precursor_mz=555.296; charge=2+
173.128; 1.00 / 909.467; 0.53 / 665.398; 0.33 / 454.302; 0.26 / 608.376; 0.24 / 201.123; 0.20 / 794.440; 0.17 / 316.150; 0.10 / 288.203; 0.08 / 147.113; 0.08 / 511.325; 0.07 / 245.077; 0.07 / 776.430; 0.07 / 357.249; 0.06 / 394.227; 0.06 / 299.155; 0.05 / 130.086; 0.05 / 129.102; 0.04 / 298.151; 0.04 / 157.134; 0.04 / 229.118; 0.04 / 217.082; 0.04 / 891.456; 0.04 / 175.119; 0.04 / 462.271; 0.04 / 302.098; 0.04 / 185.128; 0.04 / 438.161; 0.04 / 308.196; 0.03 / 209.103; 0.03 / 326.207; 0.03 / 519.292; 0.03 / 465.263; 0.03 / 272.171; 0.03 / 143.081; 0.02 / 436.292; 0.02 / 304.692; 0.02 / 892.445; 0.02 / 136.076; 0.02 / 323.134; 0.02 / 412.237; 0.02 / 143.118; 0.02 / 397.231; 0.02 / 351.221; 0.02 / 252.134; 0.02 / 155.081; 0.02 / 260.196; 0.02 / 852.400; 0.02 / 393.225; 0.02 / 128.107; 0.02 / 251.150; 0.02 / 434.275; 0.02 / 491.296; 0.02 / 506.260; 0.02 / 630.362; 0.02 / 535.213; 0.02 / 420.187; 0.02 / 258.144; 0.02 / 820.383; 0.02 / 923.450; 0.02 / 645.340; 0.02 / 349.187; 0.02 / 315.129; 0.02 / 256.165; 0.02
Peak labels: 129.10: y1-H2O; 130.09: y1-NH3; 147.11: y1; 155.08: internal-GP; 173.13: a2; 201.12: b2; 217.08: internal-DE-CO; 229.12: internal-LD; 245.08: internal-DE; 252.13: internal-PGP; 256.17: y5²⁺; 260.20: y2; 302.10: internal-DEG; 304.69: y6²⁺; 308.20: internal-PPI; 316.15: b3; 349.19: internal-PGPP; 357.25: y3; 436.29: y4-H2O; 454.30: y4; 462.27: internal-PGPPI; 511.33: y5; 608.38: y6; 665.40: y7; 776.43: y8-H2O; 794.44: y8; 891.46: y9-H2O; 892.45: y9-NH3; 909.47: y9
Best match: SLDEGPGPPIK
How sure: 0.99
Modified residues: none; Elemental formula: C49H80N12O17; Calculated mass: 1108.5764 Da; Cleavages seen: 9 of 10; Residues whose order the peaks leave open: S1-L2

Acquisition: The sample originates from Homo sapiens. The sample: clinical group: histologically normal; time: adult; material: monocytes; extract: basic reversed-phase peptide fractionation; method: basic reversed-phase fractionation, LTQ Orbitrap Elite; fraction: 25. Fragmentation type: HCD.